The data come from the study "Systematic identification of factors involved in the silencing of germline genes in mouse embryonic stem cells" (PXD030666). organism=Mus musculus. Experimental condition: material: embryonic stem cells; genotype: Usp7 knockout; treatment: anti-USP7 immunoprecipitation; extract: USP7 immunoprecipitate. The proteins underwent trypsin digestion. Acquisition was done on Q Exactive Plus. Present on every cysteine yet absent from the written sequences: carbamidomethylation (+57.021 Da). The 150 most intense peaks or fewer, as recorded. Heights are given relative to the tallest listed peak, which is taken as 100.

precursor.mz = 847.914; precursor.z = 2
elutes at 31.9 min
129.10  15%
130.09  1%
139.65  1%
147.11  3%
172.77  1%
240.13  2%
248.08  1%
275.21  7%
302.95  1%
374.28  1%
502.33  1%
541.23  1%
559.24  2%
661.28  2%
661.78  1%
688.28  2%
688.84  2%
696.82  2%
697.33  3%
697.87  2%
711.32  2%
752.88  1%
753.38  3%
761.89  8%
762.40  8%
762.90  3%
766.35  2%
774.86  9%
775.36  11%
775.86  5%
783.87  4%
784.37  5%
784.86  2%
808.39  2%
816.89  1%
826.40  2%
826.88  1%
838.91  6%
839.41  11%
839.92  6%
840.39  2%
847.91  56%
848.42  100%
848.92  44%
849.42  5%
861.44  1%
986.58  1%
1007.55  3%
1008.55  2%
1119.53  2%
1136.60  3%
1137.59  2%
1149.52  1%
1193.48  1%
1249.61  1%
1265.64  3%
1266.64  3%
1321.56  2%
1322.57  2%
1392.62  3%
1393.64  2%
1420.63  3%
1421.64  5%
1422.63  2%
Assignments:
* 147.11 = y1 +K
* 275.21 = y2 +K
* 374.28 = y3 +V
* 502.33 = y4 +Q
* 1007.55 = y9
* 1136.60 = y10 +E
* 1265.64 = y11 +E
* 761.89 = y13++ +EK
* 559.24 = b5
* 688.28 = b6 +E
* 1321.56 = b12
* 661.28 = b12++
* 1420.63 = b13 +V
* 774.86 = b14++ +K
* 129.10 = y1-H2O
* 130.09 = y1-NH3
* 752.88 = y13-H2O++
* 753.38 = y13-NH3++
* 541.23 = b5-H2O
* 766.35 = b14-NH3++
* 1392.62 = a13
* 838.91 = precursor-H2O++
* 847.91 = precursor++
* 661.78 = b12++ M+1
* 762.40 = y13++ M+1
* 762.90 = y13++ M+2
* 775.36 = b14++ M+1
* 775.86 = b14++ M+2
* 839.41 = precursor-H2O++ M+1
* 839.92 = precursor-H2O++ M+2
* 848.42 = precursor++ M+1
* 848.92 = precursor++ M+2
* 849.42 = precursor++ M+3
* 1008.55 = y9 M+1
* 1266.64 = y11 M+1
* 1421.64 = b13 M+1
First choice: GDEKEEGPVTEQVKK + a sodium ion in place of a proton (+21.982 Da) (site open), probability 90%
Protein: Ataxin-2-like protein (Atxn2l, Q7TQH0)
Species: Mus musculus
Measured neutral mass: 1693.813 Da